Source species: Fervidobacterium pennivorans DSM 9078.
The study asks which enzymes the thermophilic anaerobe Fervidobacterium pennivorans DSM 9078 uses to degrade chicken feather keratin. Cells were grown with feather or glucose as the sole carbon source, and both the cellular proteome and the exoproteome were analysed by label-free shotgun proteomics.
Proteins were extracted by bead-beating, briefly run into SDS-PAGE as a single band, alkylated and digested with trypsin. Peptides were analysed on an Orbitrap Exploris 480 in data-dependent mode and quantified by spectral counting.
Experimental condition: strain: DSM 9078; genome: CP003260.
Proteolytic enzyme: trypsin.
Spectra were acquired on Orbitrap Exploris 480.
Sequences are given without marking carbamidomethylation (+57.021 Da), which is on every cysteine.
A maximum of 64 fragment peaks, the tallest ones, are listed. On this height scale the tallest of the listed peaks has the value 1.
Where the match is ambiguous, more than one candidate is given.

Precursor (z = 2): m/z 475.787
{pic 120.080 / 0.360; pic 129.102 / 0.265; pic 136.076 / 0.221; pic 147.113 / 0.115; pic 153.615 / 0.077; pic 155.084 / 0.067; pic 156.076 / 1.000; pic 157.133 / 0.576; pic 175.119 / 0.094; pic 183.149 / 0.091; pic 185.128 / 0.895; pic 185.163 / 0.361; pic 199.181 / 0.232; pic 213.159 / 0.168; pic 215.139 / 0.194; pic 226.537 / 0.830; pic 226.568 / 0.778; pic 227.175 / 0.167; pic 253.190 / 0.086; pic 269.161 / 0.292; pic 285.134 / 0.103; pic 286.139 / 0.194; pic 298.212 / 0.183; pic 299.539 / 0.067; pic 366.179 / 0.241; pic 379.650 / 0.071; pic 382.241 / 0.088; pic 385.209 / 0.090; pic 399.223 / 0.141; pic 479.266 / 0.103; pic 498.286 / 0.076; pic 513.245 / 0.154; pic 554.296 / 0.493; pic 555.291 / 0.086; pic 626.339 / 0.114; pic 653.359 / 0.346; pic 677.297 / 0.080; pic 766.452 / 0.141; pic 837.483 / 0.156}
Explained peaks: 156.08 (y1), 157.13 (a2), 185.13 (b2), 185.16 (int. LV-CO), 199.18 (int. LL-CO), 213.16 (int. LV), 227.18 (int. LL), 269.16 (y2), 286.14 (int. GDL), 298.21 (b3), 382.24 (y3), 385.21 (int. LVGD), 399.22 (int. GDLL), 479.27 (y4-H2O), 554.30 (y5), 653.36 (y6), 766.45 (y7), 837.48 (y8)
ID: IALVGDLLH 99%
Chemical formula: C44H75N11O12
Monoisotopic mass: 949.5597 Da
Matched intensity: 57%
Cleavages seen: 7 of 8
Protein match: Aspartate carbamoyltransferase (Ferpe_0278, H9UA76)
Organism: Fervidobacterium pennivorans
Precursor neutral mass: 949.559 Da
Order not fixed by the main ion series: G5-D6